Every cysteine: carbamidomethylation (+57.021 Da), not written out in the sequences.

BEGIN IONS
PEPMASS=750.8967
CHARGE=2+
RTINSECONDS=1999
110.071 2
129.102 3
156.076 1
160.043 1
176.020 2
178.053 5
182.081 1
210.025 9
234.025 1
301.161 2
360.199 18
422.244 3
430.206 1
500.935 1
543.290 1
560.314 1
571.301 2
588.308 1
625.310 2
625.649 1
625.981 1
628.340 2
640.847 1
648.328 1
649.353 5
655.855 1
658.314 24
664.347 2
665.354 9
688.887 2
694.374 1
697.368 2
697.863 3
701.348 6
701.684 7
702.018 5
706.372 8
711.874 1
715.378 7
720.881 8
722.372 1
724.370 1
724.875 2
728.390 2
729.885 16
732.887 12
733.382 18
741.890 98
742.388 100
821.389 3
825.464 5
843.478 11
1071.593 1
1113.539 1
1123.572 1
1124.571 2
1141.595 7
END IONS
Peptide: SGREIDVRIDRNA
Estimated confidence: tentative, 50%
Also possible: SGREIDVRLDRNA, tentative, 50%
The I/L forms fit the peaks equally well.
Observed mass: 1499.779 Da
Identified fragments (best match): b(3) at 301.161, y(3) at 360.199, y(7)^2 at 422.244, b(4) at 430.206, b(5) at 543.290, b(10)^2 at 571.301, y(5) at 588.308, b(11)-17^2 at 640.847, b(11)^2 at 649.353, b(6) at 658.314, b(12)-18^2 at 697.368, b(12)-17^2 at 697.863, b(12)^2 at 706.372, p-18^2 at 741.890, p-17^2 at 742.388, y(7)-18 at 825.464, y(7) at 843.478, y(9) at 1071.593, b(10)-18 at 1123.572, b(10)-17 at 1124.571, b(10) at 1141.595

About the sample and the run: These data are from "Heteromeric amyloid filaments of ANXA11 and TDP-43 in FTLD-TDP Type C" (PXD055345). The sample derives from Homo sapiens. Sarkosyl-insoluble filaments, HFIP disassembly, urea, reduction/alkylation, chymotrypsin digestion, STAGE-tip fractionation (5-60% MeCN), nanoLC C18, Q Exactive Plus, DDA top15. Conditions of this sample: material: prefrontal cortex, sarkosyl-insoluble filament extract; clinical group: FTLD-TDP type C; extract: sarkosyl-insoluble, chymotrypsin digest; fraction: 2. Protease for the digest: chymotrypsin. The mass spectrometer used was Q Exactive Plus, with HCD as the fragmentation method.